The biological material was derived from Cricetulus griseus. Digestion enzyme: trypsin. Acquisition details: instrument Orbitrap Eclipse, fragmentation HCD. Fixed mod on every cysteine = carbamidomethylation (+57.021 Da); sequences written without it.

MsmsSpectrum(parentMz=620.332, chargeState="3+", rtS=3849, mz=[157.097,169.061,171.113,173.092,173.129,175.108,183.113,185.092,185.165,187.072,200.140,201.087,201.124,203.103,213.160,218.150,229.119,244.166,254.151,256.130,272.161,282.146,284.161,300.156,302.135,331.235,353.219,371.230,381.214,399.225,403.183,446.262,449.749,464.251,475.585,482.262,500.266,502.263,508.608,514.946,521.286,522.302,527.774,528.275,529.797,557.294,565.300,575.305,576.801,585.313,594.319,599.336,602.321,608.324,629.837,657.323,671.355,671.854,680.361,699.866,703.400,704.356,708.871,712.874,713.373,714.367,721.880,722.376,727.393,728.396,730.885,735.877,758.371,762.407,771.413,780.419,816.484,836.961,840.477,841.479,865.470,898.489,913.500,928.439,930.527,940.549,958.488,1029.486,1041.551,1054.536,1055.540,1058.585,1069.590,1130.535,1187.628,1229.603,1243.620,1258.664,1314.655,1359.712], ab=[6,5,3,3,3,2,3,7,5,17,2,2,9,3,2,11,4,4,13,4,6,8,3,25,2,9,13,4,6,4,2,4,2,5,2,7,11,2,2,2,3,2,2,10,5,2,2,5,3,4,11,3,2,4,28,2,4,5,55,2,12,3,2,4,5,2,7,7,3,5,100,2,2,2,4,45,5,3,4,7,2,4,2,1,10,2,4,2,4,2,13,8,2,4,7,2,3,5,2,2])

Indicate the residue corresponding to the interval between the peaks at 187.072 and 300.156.
A difference of 113.084 is observed; it matches leucine or isoleucine (L/I), residue mass 113.084.

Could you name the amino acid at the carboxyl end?
That is lysine (K).

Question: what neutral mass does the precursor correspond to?
Multiplying (m/z − 1.00728) by 3 gives a neutral mass of 1857.974 Da.

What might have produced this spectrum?
EGIVTTAEQNIKEDIAK (confidence 99%)

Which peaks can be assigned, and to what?
y2 at 218.150 | y3 at 331.235 | y4 at 446.262 | y5 at 575.305 | y6 at 703.400 | y7 at 816.484 | y8 at 930.527 | y9 at 1058.585 | y9++ at 529.797 | y10 at 1187.628 | y10++ at 594.319 | y11 at 1258.664 | y11++ at 629.837 | y12 at 1359.712 | y12++ at 680.361 | y13++ at 730.885 | y14++ at 780.419 | y15++ at 836.961 | y16++ at 865.470 | b2 at 187.072 | b3 at 300.156 | b4 at 399.225 | y2-H2O at 200.140 | y2-NH3 at 201.124 | y5-H2O at 557.294 | y8-NH3 at 913.500 | y9-NH3 at 1041.551 | y9-NH3++ at 521.286 | y10-H2O++ at 585.313 | y12-H2O++ at 671.355 | y12-NH3++ at 671.854 | y13-H2O++ at 721.880 | y13-NH3++ at 722.376 | y14-H2O++ at 771.413 | b2-H2O at 169.061 | b3-H2O at 282.146 | b4-H2O at 381.214 | b5-H2O at 482.262 | a3 at 272.161 | a4 at 371.230 | internal GI at 171.113 | internal TA at 173.092 | internal TT-CO at 175.108 | internal TT-H2O at 185.092 | internal IV-CO at 185.165 | internal AE at 201.087 | internal TT at 203.103 | internal IV at 213.160 | internal DI at 229.119 | internal TAE at 302.135 | internal TTAE at 403.183

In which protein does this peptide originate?
histone acetyltransferase (H671_7g18510, A0A061HXP4), residues 2161 to 2177; the same sequence is also encoded elsewhere (other genes: 1).

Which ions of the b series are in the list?
b2, b3 and b4.

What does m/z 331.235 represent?
The annotation at m/z 331.235 is y3, which stands for the last 3 residues (IAK), charge 1+.